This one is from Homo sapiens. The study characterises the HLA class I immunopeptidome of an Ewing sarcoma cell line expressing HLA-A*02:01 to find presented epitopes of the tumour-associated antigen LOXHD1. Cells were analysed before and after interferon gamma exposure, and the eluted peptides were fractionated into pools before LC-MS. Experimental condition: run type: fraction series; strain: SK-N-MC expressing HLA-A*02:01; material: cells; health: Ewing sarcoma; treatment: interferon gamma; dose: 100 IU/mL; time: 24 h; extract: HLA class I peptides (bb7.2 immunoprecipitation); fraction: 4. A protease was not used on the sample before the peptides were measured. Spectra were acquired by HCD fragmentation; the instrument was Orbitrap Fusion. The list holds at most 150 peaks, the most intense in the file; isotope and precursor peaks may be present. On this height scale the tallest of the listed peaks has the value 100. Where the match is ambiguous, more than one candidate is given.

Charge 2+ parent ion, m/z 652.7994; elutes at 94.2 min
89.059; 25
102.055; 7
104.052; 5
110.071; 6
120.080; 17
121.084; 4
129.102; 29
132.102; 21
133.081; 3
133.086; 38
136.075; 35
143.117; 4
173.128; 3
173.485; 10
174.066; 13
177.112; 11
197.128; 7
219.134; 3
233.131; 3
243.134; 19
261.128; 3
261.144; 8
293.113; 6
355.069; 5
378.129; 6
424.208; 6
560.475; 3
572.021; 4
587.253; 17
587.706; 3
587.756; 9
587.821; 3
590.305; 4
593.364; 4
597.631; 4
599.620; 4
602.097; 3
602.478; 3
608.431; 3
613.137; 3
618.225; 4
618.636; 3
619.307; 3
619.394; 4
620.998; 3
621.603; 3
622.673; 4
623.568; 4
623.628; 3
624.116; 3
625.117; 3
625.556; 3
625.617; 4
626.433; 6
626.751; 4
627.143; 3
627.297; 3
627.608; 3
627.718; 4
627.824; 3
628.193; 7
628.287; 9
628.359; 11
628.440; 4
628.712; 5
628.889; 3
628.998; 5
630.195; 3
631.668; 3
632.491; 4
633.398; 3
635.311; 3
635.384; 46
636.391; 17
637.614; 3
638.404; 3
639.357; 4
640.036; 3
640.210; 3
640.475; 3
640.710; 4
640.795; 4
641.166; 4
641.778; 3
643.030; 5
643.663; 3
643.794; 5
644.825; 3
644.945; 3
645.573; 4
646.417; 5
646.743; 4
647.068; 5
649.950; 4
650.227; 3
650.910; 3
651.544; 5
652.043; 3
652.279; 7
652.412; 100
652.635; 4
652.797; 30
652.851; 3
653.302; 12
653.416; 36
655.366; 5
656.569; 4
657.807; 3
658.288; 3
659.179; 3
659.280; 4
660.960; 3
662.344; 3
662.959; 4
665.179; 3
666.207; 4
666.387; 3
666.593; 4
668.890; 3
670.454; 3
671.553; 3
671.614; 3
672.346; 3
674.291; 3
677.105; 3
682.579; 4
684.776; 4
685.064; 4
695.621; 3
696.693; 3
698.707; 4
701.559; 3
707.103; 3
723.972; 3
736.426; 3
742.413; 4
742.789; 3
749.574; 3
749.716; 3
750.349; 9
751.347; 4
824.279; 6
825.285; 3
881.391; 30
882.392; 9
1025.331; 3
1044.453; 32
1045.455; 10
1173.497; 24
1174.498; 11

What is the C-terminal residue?
Leucine or isoleucine (L/I).

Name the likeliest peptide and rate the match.
KLFDDMMYEL [0.99]

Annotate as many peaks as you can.
102.06 [E immonium], 104.05 [M immonium], 120.08 [F immonium], 121.08 [F immonium iso1], 132.10 [y1], 136.08 [Y immonium], 243.13 [y2-H2O], 261.14 [y2], 378.13 [int FDD], 424.21 [y3], 587.25 [b9²⁺], 587.76 [b9²⁺ iso1], 619.31 [b5], 643.79 [precursor-H2O²⁺], 652.80 [precursor²⁺], 653.30 [precursor²⁺ iso1], 750.35 [b6], 751.35 [b6 iso1], 881.39 [b7], 882.39 [b7 iso1], 1044.45 [b8], 1045.46 [b8 iso1], 1173.50 [b9], 1174.50 [b9 iso1]

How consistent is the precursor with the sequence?
Expected m/z 652.7987; deviation +1.1 ppm.

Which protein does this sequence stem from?
FIGNL1-interacting regulator of recombination and mitosis (FIRRM, Q9NSG2), residues 25 to 34.